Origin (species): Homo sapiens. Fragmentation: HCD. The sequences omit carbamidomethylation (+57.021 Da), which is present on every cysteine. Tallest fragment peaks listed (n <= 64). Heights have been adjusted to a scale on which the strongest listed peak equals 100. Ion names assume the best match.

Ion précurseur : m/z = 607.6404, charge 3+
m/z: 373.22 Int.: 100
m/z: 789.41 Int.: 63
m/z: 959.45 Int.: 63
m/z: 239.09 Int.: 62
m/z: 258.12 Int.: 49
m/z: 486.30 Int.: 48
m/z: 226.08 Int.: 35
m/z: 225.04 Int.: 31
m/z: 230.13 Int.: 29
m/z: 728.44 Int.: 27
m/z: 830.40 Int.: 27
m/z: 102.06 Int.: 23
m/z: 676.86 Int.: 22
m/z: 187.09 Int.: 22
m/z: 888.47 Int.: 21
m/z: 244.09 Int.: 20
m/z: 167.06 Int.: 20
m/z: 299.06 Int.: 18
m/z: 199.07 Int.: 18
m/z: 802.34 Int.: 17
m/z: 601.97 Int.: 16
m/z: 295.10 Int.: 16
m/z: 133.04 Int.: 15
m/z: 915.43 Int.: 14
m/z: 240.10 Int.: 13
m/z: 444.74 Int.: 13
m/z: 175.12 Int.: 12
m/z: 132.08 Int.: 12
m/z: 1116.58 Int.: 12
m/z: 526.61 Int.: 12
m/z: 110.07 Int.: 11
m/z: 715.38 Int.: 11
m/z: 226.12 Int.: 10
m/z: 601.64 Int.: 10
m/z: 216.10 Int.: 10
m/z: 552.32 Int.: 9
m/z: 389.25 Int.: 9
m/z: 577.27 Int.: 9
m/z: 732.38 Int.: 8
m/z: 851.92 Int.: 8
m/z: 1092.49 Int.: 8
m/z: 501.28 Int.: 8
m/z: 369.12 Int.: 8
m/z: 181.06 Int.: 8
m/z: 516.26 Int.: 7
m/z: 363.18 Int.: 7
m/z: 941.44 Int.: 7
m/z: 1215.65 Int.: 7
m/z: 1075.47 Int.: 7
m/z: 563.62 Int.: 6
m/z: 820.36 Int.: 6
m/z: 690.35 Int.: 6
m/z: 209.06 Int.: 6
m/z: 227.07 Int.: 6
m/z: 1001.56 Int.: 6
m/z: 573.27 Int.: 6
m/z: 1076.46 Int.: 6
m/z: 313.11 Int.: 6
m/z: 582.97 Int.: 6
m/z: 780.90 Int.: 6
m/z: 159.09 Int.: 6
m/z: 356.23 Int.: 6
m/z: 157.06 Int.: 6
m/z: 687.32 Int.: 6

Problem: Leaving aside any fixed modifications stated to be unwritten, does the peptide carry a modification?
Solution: No, none.

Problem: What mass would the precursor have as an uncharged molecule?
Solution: 1819.899 Da, found by subtracting 1.00728 from the m/z and multiplying the difference by 3.

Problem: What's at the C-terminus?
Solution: N, that is, asparagine.

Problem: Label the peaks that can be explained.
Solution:
- 102.06: a1
- 110.07: imm. H
- 133.04: imm. C(cam)
- 216.10: a2
- 226.08: b2-H2O
- 227.07: b2-NH3
- 244.09: b2
- 363.18: int. PQH
- 444.74: y7++
- 501.28: y8++
- 526.61: y13+++
- 577.27: int. PQHVD
- 601.64: p-H2O+++
- 601.97: p-NH3+++
- 676.86: y11++
- 687.32: b6-H2O
- 690.35: int. PQHVDI
- 728.44: y6
- 732.38: y12-NH3++
- 780.90: y13-NH3++
- 789.41: y13++
- 802.34: b7-H2O
- 820.36: b7
- 888.47: y7
- 915.43: b8-H2O
- 1001.56: y8
- 1075.47: b9-H2O
- 1116.58: y9
- 1215.65: y10

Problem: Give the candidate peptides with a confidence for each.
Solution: ENPQHVDICKLPTRN (confidence 99%)